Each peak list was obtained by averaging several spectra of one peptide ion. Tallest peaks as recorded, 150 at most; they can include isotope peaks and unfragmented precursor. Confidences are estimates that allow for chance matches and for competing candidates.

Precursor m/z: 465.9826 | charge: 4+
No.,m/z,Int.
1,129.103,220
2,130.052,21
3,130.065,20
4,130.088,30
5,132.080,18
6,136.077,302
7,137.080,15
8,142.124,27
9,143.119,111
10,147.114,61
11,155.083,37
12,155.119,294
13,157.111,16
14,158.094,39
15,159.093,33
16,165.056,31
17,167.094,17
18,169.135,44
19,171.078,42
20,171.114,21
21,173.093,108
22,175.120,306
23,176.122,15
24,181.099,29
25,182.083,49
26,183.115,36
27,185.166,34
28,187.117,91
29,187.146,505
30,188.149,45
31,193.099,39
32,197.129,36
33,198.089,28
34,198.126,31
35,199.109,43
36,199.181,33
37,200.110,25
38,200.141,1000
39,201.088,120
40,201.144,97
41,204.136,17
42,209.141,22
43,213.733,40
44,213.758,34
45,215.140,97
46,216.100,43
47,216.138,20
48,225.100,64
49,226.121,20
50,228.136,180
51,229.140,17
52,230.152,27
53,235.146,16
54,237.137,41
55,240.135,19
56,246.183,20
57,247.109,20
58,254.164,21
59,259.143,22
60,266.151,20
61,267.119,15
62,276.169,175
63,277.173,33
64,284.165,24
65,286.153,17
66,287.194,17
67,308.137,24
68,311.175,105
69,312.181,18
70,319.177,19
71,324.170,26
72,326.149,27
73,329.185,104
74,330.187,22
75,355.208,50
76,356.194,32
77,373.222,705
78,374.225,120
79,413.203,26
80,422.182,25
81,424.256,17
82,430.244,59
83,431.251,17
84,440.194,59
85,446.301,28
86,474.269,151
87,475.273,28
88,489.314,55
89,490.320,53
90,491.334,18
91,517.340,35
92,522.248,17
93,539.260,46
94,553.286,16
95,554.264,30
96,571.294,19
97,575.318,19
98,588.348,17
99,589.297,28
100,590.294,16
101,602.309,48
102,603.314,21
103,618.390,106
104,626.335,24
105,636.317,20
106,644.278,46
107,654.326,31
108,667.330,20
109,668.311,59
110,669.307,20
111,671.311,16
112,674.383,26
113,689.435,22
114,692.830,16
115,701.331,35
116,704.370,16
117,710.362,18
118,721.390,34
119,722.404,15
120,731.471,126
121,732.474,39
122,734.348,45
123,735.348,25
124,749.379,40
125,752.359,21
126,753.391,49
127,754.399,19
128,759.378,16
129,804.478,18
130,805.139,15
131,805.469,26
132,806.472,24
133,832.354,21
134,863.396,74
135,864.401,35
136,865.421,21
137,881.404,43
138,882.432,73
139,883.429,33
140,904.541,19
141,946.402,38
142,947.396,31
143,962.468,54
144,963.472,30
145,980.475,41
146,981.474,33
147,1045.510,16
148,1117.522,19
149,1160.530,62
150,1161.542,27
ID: (cam)-GITINTSHVEYDTPTR [almost certain]
Modified residues: carbamidomethylation on the N-terminus
Elemental formula: C79H125N23O29
Calculated monoisotopic mass: 1859.9014 Da
Explained intensity: 60%
Bond coverage: 11 of 15
Peak labels: 200.141 a2 | 373.222 y3 | 187.146 internal-IT-CO | 175.120 y1 | 136.077 Y immonium | 228.136 b2 | 276.169 y2 | 474.269 y4 | 374.225 y3 isotope | 311.175 b3-H2O | 329.185 b3 | 201.144 a2 isotope | 215.140 internal-IT | 187.117 y3++ | 863.396 y7-H2O | 225.100 internal-SH | 440.194 internal-NTSH | 962.468 y8-H2O | 355.208 y3-H2O | 734.348 y6-H2O | 188.149 internal-IT-CO isotope | 881.404 y7 | 216.100 internal-NT | 199.109 internal-TP | 237.137 internal-HV | 980.475 y8 | 158.094 y1-NH3 | 197.129 internal-IT-H2O | 864.401 y7-H2O isotope | 701.331 y12-H2O++ | 981.474 y8 isotope | 277.173 y2 isotope | 356.194 y3-NH3 | 963.472 y8-H2O isotope | 181.099 internal-TP-H2O | 589.297 y5 | 198.089 internal-NT-H2O | 475.273 y4 isotope | 326.149 internal-TSH | 324.170 internal-SHV | 735.348 y6-H2O isotope | 308.137 internal-TSH-H2O | 209.141 internal-HV-CO | 330.187 b3 isotope | 259.143 y2-NH3 | 752.359 y6 | 865.421 y15-NH3++ | 171.114 internal-TP-CO | 571.294 y5-H2O | 1117.522 y9 | 312.181 b3-H2O isotope | 229.140 b2 isotope | 424.256 b4-H2O | 157.111 y1-H2O | 590.294 y5 isotope | 137.080 Y immonium isotope | 176.122 y1 isotope

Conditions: Species of origin: Escherichia coli. Fragmentation method: HCD.